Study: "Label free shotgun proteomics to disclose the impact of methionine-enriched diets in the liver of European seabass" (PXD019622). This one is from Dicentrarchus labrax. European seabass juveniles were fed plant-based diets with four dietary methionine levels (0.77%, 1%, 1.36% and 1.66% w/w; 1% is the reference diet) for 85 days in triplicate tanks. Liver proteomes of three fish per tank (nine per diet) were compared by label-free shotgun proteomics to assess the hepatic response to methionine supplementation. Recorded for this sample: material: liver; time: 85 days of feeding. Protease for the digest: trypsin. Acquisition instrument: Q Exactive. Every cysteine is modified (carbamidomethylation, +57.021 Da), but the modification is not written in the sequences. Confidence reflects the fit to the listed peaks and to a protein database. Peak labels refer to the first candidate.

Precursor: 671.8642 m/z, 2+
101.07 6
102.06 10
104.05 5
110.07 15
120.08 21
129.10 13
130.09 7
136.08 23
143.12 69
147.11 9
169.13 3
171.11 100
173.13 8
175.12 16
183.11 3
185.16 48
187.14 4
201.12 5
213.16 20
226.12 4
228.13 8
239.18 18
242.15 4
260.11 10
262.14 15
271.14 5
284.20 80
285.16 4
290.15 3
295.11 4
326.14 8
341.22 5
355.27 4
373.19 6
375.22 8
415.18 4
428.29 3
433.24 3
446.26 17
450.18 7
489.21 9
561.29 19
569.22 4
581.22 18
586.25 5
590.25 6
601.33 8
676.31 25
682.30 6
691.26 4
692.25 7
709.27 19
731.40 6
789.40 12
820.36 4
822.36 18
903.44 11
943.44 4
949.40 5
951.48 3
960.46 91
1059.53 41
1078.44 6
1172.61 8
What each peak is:
147.11,y1
262.14,y2
375.22,y3
446.26,y4
561.29,y5
676.31,y6
789.40,y7
903.44,y8
960.46,y9
1059.53,y10
1172.61,y11
171.11,b2
284.20,b3
129.10,y1-H2O
130.09,y1-NH3
943.44,y9-NH3
951.48,b10-NH3
143.12,a2
185.16,internal VL-CO
213.16,internal VL
228.13,internal NL
271.14,internal VGN
285.16,internal GNL
415.18,internal LDDA
Candidate: AVLVGNLDDALDK
How sure: 99%
Could also be: none found
Molecular formula: C58H99N15O21
Monoisotopic mass: 1341.7140 Da
Precursor mass error: -0.1 ppm
Cleavages seen: 11 of 12
From protein: AB hydrolase-1 domain-containing protein (ephx2, A0A8C4DTQ7)
Organism: Dicentrarchus labrax
Precursor neutral mass: 1341.714 Da
Stretches of unproven order: A1-V2
Further peaks fit a co-eluting peptide: TSHYPYAEEILQMCDR [z=3] - y1 175.12, y2 290.15, b3 326.14, y3 450.18, b4 489.21, y4 581.22, y5 709.27, b7 820.36, y6 822.36, b8 949.40, b9 1078.44